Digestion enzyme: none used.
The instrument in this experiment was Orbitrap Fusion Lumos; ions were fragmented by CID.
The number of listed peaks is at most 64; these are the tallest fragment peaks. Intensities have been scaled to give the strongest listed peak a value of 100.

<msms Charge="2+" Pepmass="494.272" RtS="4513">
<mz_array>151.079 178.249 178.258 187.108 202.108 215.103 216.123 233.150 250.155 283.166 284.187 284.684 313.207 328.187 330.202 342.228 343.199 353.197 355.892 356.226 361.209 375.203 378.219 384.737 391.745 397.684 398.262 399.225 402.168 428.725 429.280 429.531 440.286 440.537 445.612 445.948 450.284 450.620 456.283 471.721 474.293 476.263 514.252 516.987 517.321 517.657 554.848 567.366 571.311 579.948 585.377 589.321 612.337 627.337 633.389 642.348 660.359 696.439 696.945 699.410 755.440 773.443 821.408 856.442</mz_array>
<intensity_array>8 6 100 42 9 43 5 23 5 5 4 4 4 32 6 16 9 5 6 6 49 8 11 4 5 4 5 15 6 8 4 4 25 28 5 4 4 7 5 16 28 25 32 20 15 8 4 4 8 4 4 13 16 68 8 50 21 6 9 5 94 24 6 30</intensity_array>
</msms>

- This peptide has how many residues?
  9 residues long.

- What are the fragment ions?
  b6+ = 627.337; y6-H2O+ = 642.348; y3+ = 361.209; b2+ = 215.103; a2+ = 187.108; b3+ = 328.187; b5+ = 514.252; b8+ = 856.442; y4+ = 474.293; y7+ = 773.443; y2+ = 233.150; y6+ = 660.359; b4+ = 399.225; y5+ = 589.321; y3-H2O+ = 343.199; y5-H2O+ = 571.311; y4-H2O+ = 456.283

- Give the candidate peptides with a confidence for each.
  DVIADIQTI (prob. 0.99)

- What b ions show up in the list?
  b2, b3, b4, b5, b6 and b8.

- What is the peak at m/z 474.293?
  That's y4+ at m/z 474.293, in other words the last 4 residues (IQTI), charge 1+.

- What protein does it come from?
  Protein PRR14L (PRR14L, Q5THK1), residues 699 to 707.